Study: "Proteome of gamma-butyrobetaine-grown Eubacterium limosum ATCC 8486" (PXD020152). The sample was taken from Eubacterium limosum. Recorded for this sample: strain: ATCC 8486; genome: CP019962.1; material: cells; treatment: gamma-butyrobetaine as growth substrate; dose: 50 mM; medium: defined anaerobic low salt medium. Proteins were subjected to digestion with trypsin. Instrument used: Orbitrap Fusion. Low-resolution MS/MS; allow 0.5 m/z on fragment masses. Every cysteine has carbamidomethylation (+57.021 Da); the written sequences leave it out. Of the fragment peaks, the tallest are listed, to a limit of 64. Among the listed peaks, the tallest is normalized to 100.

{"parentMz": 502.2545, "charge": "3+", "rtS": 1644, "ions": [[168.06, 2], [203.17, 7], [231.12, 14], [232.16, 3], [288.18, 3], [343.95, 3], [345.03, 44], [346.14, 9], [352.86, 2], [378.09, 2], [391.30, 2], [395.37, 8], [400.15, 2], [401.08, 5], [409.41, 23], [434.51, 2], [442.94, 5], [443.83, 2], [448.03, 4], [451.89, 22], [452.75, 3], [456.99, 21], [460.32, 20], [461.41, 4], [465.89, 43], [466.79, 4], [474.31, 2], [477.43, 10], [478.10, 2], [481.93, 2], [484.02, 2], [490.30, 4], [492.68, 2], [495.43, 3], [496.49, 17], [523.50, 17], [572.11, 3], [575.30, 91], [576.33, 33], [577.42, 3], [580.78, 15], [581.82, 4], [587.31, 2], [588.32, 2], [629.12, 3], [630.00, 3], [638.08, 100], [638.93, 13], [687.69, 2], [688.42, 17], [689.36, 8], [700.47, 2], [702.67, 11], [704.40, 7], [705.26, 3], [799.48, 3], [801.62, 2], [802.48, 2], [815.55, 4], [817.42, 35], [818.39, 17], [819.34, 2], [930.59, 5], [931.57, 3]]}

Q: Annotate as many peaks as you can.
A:
460.32  y_4
688.42  y_6 +LD
345.03  y_6²⁺
801.62  y_7 +L
638.08  y_11²⁺
702.67  y_12²⁺ +E
231.12  b_2 +TE
474.31  b_4 +DK
704.40  b_6 +TE
352.86  b_6²⁺
817.42  b_7 +L
409.41  b_7²⁺
523.50  b_9²⁺ +LD
477.43  b_12³⁺ +DLR
203.17  a_2
456.99  b_8-H2O²⁺ or y_8-H2O²⁺
465.89  y_8²⁺ or b_8²⁺
575.30  y_5 or b_5
580.78  b_10²⁺ or y_10²⁺
496.49  parent-H2O³⁺
461.41  y_4 M+1
689.36  y_6 M+1
705.26  b_6 M+1
818.39  b_7 M+1

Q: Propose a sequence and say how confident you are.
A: TEDKTELLDDLRG 99%

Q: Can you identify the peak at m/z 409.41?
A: That's b_7²⁺ at m/z 409.41, in other words the first 7 residues (TEDKTEL), charge 2+.

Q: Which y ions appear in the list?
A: y4, y6, y7, y11 and y12.

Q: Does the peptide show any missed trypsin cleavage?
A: Uncut after K4 and R12; total 2.

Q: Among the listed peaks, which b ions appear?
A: b2, b4, b6, b7, b9 and b12.